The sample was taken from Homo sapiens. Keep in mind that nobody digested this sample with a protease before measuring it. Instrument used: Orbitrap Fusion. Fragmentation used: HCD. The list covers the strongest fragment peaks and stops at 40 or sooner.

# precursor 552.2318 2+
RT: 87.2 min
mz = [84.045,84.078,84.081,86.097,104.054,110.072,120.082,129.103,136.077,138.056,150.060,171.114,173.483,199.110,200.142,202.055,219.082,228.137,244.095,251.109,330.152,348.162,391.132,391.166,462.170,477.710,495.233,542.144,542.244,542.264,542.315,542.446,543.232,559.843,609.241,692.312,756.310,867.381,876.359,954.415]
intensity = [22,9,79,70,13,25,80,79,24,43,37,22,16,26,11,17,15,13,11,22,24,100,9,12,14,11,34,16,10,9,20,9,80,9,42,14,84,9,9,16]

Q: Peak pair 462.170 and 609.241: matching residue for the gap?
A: For a gap of 147.071, the match is phenylalanine (F), with residue mass 147.068.

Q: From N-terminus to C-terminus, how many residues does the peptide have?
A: 9 residues.

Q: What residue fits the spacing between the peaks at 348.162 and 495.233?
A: A difference of 147.071 is observed; it matches phenylalanine (F), residue mass 147.068.

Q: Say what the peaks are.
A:
  150.060 y1
  251.109 y2
  348.162 y3
  495.233 y4
  219.082 b2
  462.170 b4
  609.241 b5
  756.310 b6
  954.415 b8
  330.152 y3-H2O
  867.381 y7-H2O
  692.312 b6-CH4SO
  543.232 p-H2O(2+)
  171.114 int(PT-CO)
  199.110 int(PT)
  244.095 int(QD)
  391.132 int(M(+15.99)QD)
  391.166 int(QDF)
  84.045 immonium Q-NH3
  104.054 immonium M
  120.082 immonium F

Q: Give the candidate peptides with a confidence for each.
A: AM(+15.99)QDFFPTM
Match probability: 0.99

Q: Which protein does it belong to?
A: Ubiquitin-like modifier-activating enzyme 5 (UBA5, Q9GZZ9), residues 287 to 295.